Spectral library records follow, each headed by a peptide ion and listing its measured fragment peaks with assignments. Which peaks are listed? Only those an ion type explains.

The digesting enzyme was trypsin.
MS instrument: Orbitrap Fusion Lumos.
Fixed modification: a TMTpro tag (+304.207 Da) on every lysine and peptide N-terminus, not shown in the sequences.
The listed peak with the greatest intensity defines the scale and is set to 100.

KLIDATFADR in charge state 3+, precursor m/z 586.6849
120.081	10	F immonium
175.119	57	y1+
273.119	6	y2-NH3+
290.146	4	y2+
305.214	8	intact tag
344.156	7	y3-NH3+
361.184	4	y3+
369.261	17	b1++
425.803	20	b2++
482.344	13	b3++
491.225	4	y4-NH3+
508.252	5	y4+
539.858	33	b4++
575.378	14	b5++
580.679	7	p-H2O+++
609.297	7	y5+
616.897	17	b6-H2O++
625.900	28	b6++
680.335	100	y6+
699.434	8	b7++
792.459	16	b9++
795.362	17	y7+
908.448	13	y8+
1021.528	23	y9+
How sure: 0.99

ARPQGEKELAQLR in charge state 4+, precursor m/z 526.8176
175.119	100	y1+
266.679	41	b2++
271.176	19	y2-NH3+
288.202	18	y2+
305.214	25	intact tag
315.205	6	b3++
348.256	10	a1+
376.251	50	b1+
399.232	19	y3-NH3+
416.261	14	y3+
459.280	17	b7+++
472.266	14	b6++
487.298	27	y4+
502.295	82	b8+++
515.326	59	b2-NH3+
539.992	43	b9+++
563.669	78	b10+++
606.355	95	b11+++
729.421	28	y6+
729.914	26	y10-NH3++
730.417	31	y10-NH3++ M+1
786.955	53	y11++
How sure: 0.99

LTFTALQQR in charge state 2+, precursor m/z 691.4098
175.119	85	y1+
303.177	26	y2+
305.214	79	intact tag
390.302	39	a1+
418.298	82	b1+
519.344	34	b2+
682.408	30	p-H2O++
716.404	26	y6+
767.460	39	b4+
820.485	22	b5-H2O+
838.501	93	b5+
863.473	41	y7+
951.584	54	b6+
964.518	100	y8+
1079.642	21	b7+
How sure: 0.99

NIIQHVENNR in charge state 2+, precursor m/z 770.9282
175.119	22	y1+
272.134	20	y2-NH3+
403.203	64	y3+
419.256	89	b1+
455.775	63	b5++
504.344	40	a2+
532.245	16	y4+
532.339	65	b2+
569.832	16	b7++
631.313	41	y5+
645.426	67	b3+
751.346	27	y6-NH3+
761.927	17	p-H2O++
762.416	100	p-NH3++
768.372	60	y6+
773.484	73	b4+
896.432	84	y7+
910.543	32	b5+
1009.513	53	y8+
1122.595	54	y9+
How sure: 0.99

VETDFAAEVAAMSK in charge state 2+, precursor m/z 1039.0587
305.213	28	intact tag
376.287	26	a1+
404.282	72	b1+
451.319	61	y1+
505.329	6	a2+
533.324	44	b2+
538.350	77	y2+
634.374	16	b3+
669.390	61	y3+
731.387	4	b4-H2O+
740.427	58	y4+
749.398	100	b4+
811.464	66	y5+
868.470	12	a5+
896.465	55	b5+
910.531	36	y6+
939.508	9	a6+
967.503	69	b6+
1030.052	21	p-H2O++
1110.619	24	y8+
1139.582	10	a8+
1167.583	84	b8+
1181.646	19	y9+
1248.633	5	b9-H2O+
1266.648	54	b9+
1328.716	28	y10+
1337.687	45	b10+
1408.733	37	b11+
1443.748	10	y11+
1539.764	14	b12+
1544.780	9	y12+
1626.801	7	b13+
1673.836	14	y13+
How sure: 0.99